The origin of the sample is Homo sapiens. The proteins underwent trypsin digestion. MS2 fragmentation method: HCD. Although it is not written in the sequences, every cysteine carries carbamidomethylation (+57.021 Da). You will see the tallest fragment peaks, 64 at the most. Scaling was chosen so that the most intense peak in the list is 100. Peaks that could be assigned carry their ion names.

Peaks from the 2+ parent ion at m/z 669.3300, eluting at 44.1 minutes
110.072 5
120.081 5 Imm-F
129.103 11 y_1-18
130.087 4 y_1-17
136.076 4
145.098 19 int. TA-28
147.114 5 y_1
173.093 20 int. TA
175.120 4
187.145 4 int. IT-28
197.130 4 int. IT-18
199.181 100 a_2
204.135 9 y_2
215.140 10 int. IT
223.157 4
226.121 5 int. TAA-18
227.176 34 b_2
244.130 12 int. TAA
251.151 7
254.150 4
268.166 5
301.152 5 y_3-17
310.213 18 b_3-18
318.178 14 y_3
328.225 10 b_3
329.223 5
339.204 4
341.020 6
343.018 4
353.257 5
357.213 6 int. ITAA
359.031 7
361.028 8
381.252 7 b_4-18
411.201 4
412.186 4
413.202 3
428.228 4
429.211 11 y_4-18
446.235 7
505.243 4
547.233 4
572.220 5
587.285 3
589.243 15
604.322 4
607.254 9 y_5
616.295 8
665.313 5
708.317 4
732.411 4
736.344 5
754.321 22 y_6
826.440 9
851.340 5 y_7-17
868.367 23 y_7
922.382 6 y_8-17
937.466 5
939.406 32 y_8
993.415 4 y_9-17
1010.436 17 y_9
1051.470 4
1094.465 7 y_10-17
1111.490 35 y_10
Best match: LITAANFCQ[Deamidated]NGK (good)
Modified residues: deamidation on Q9
Calculated monoisotopic mass: 1336.6445 Da
Explained intensity: 73%
Bond coverage: 9 of 11
Protein: WD repeat-containing protein 44 (WDR44, Q5JSH3)
Residues: 694-705
Protein's organism: Homo sapiens
Neutral mass: 1336.645 Da
Residues the ladder does not order: C8-Q9